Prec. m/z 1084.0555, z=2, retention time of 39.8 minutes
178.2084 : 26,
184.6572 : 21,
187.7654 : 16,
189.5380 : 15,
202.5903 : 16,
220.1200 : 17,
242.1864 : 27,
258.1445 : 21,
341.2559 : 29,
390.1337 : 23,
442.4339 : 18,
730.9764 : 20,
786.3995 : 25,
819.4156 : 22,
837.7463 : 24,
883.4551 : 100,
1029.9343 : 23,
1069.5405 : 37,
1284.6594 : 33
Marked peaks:
y6: 786.3995
y7 +P: 883.4551
y8 +W: 1069.5405
b2 +LK: 242.1864
b3 +V: 341.2559
b11: 1284.6594
Top hit: LKVELDNANTWPAEYLYK
Posterior probability: 0.90
Modifications: none; Formula: C101H151N23O30; Precursor mass error: -1.5 ppm; Intensity explained: 49%; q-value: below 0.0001; Source protein: DUF493 family protein (Fjoh_0133, A5FNQ0); Organism: Flavobacterium johnsoniae; Measured neutral mass: 2166.096 Da

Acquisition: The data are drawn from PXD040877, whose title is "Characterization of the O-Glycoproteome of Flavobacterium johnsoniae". Sample origin: Flavobacterium johnsoniae UW101. Experimental condition: strain: UW101; extract: SDS-PAGE gel bands, trypsin digest. Digest: trypsin. Note that the instrument was Orbitrap Fusion Lumos.